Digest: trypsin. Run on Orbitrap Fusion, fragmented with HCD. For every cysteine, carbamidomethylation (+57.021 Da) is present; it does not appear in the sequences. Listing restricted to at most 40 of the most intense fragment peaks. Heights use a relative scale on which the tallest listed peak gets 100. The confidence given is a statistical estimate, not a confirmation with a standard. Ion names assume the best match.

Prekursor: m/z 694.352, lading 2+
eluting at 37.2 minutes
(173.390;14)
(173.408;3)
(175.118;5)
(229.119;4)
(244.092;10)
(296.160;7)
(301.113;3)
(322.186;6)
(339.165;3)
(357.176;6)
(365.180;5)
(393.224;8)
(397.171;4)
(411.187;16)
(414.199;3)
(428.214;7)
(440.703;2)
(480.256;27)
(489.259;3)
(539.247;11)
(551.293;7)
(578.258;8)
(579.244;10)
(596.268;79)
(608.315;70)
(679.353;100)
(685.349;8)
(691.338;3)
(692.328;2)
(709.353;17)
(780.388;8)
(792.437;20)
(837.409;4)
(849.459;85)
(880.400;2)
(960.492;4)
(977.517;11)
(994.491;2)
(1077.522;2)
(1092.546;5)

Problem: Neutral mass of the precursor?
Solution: That works out to 1386.689 Da: (m/z − 1.00728) × 2.

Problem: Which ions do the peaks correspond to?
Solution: {"y_1": 175.118, "y_2": 322.186, "y_3": 393.224, "y_4": 480.256, "y_5": 551.293, "y_6": 608.315, "y_7": 679.353, "y_8": 792.437, "y_9": 849.459, "y_10": 977.517, "y_10(2+)": 489.259, "y_11": 1092.546, "b_3": 296.160, "b_4": 411.187, "b_5": 539.247, "b_6": 596.268, "b_7": 709.353, "b_8": 780.388, "b_9": 837.409, "y_10-17": 960.492, "b_6-18": 578.258, "b_6-17": 579.244, "b_7-18": 691.338, "b_7-17": 692.328, "precursor-18(2+)": 685.349, "LD internal": 229.119, "DQ internal": 244.092, "DQG internal": 301.113, "LDQ internal": 357.176, "LDQG internal": 414.199, "ALDQ internal": 428.214}

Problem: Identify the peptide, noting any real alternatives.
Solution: (-17.03)-QALDQGLAGASAFR
Assignment confidence: almost certain, 99%

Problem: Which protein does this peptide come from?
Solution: Uncharacterized protein (FEAC_05030, A0A0D8FX19), residues 28 to 41.

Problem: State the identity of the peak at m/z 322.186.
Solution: m/z 322.186 = y_2; the last 2 residues (FR), charge 1+.

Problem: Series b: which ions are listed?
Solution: b3, b4, b5, b6, b7, b8 and b9.

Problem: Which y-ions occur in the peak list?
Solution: y1, y2, y3, y4, y5, y6, y7, y8, y9, y10 and y11.